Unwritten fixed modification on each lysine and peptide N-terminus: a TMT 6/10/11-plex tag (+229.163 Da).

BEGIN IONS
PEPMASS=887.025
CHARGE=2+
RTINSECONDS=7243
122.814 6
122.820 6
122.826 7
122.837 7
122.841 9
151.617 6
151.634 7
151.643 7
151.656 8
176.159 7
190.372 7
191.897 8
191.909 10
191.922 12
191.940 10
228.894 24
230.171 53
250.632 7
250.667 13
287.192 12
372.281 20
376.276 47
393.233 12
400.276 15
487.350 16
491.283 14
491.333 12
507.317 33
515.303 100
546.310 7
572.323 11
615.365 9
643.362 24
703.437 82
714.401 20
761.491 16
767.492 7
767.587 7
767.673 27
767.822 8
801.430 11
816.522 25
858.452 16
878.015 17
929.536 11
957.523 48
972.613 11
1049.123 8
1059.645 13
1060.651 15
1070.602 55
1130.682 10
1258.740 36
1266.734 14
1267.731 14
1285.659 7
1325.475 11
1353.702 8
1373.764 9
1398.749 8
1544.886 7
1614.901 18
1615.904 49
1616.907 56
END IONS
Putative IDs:
* GIDGAASGVLPVMK - confident, 99%
Modified residues: only the fixed ones | Elemental formula: C73[13C]8H139N17[15N]2O22S | Calculated mass: 1772.0272 Da | Matched intensity: 61% | Cleavages seen: 12 of 13 | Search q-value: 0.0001 | Neutral mass: 1772.035 Da | Order not fixed by the main ion series: P11-V12
Marked peaks:
| m/z | ion |
|---|---|
| 376.28 | y1 |
| 507.32 | y2 |
| 703.44 | y4 |
| 816.52 | y5 |
| 972.61 | y7 |
| 1059.65 | y8 |
| 1130.68 | y9 |
| 1258.74 | y11 |
| 1373.76 | y12 |
| 287.19 | b1 |
| 400.28 | b2 |
| 515.30 | b3 |
| 572.32 | b4 |
| 643.36 | b5 |
| 714.40 | b6 |
| 801.43 | b7 |
| 858.45 | b8 |
| 957.52 | b9 |
| 1070.60 | b10 |
| 1266.73 | b12 |
| 372.28 | a2 |
| 615.37 | a5 |
| 878.02 | precursor-H2O++ |
| 230.17 | tag ion |
| 1060.65 | y8 M+1 |
| 1267.73 | b12 M+1 |

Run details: This one is from Lacticaseibacillus rhamnosus. Sample conditions: strain: BS-Pro-8 (KCTC 15876BP); material: bacterial vesicles (extracellular vesicles and cell-derived vesicles, pooled); method: TMT 6-plex, nano-LC C18, Orbitrap Exploris 480; tmt channels: extracellular vesicles and cell-derived vesicles. Enzyme used for proteolysis: trypsin. Fragmented using HCD.